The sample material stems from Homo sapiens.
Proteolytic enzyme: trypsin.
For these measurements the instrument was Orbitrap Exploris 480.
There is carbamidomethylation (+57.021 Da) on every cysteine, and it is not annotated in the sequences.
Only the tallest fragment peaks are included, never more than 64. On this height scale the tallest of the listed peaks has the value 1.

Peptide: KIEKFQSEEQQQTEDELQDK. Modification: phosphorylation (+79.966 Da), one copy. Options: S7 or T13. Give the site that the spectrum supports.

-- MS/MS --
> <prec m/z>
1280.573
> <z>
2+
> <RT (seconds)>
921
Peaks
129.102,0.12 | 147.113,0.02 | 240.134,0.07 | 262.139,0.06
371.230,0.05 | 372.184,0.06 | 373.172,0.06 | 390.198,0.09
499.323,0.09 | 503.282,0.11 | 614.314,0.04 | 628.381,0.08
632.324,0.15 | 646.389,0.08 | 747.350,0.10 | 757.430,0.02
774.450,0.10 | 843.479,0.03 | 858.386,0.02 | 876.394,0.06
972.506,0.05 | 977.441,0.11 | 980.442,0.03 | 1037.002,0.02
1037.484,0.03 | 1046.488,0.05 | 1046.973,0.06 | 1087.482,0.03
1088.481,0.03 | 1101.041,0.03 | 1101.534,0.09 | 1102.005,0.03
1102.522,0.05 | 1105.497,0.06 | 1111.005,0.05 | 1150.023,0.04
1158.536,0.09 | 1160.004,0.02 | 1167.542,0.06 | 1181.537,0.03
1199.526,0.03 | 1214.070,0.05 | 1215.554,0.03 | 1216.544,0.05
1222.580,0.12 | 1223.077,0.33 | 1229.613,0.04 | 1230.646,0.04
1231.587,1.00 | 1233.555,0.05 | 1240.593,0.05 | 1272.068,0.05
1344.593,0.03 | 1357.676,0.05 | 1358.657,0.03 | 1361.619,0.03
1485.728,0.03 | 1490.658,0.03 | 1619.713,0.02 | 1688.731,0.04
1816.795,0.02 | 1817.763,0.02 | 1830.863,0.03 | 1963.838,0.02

y8 at 977.441, y9 at 1105.497 and y10 at 1233.555 can be explained by S7 but not by T13. S7 bears the modification, and the peptide is KIEKFQS[Phospho]EEQQQTEDELQDK.

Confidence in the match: near certain
Peak labels:
129.102 y1-H2O
147.113 y1
262.139 y2
371.230 b3
372.184 y3-H2O
373.172 y3-NH3
390.198 y3
499.323 b4
503.282 y4
614.314 y5-H2O
628.381 b5-H2O
632.324 y5
646.389 b5
747.350 y6
757.430 b6-NH3
774.450 b6
843.479 b7-H3PO4
858.386 y7-H2O
876.394 y7
972.506 b8-H3PO4
977.441 y8
980.442 b16-H3PO4²⁺
1087.482 y9-H2O
1088.481 y9-NH3
1105.497 y9
1111.005 y18-H3PO4²⁺
1158.536 b19-H3PO4²⁺
1167.542 y19-H3PO4²⁺
1199.526 b9
1215.554 y10-H2O
1229.613 b10-H3PO4
1231.587 parent-H3PO4²⁺
1233.555 y10
1272.068 parent-NH3²⁺
1344.593 y11-NH3
1357.676 b11-H3PO4
1361.619 y11
1485.728 b12-H3PO4
1490.658 y12
1619.713 y13
1688.731 y14-H3PO4
1816.795 y15-H3PO4
1830.863 b15-H3PO4
1963.838 y16-H3PO4